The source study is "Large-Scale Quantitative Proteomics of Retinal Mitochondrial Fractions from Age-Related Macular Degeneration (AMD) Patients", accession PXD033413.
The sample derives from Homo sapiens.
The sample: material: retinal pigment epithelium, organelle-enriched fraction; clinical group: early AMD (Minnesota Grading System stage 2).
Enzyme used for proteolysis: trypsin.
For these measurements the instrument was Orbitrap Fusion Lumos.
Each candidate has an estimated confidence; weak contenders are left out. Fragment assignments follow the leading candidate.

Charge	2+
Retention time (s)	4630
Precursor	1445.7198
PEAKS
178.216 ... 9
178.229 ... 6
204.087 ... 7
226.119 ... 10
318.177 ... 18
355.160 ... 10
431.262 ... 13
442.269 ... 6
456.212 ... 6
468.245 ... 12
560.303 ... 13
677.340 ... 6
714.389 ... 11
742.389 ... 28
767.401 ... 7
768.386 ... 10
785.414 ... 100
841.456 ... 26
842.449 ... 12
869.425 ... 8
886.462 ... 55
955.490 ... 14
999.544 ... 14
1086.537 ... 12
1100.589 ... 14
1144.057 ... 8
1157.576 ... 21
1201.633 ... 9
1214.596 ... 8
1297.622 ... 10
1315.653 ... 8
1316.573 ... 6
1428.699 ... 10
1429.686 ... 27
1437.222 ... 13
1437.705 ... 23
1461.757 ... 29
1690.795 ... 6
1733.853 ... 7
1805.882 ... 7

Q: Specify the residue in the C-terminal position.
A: Lysine (K)

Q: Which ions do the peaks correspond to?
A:
* 226.119 = internal PQ
* 318.177 = y3
* 355.160 = internal PQE
* 431.262 = y4
* 442.269 = b4
* 468.245 = internal PQEI
* 560.303 = y5
* 714.389 = a6
* 742.389 = b6
* 767.401 = y7-H2O
* 768.386 = y7-NH3
* 785.414 = y7
* 841.456 = b7
* 869.425 = y8-NH3
* 886.462 = y8
* 955.490 = b8
* 999.544 = y9
* 1086.537 = b9
* 1100.589 = y10
* 1157.576 = b10
* 1201.633 = y11
* 1214.596 = b11
* 1297.622 = b12-H2O
* 1315.653 = b12
* 1429.686 = b13
* 1437.222 = parent-NH3²⁺
* 1461.757 = y13
* 1733.853 = y16

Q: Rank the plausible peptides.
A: {"IVQTYHVNMAGTNPYTTITPQEINGK": "near certain"}

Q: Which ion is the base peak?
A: That peak, m/z 785.414, is y7: the last 7 residues (PQEINGK), charge 1+.

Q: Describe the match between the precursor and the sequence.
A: theoretical_mz=1445.7238; error=-2.8 ppm.

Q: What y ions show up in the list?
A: y3, y4, y5, y7, y8, y9, y10, y11, y13 and y16.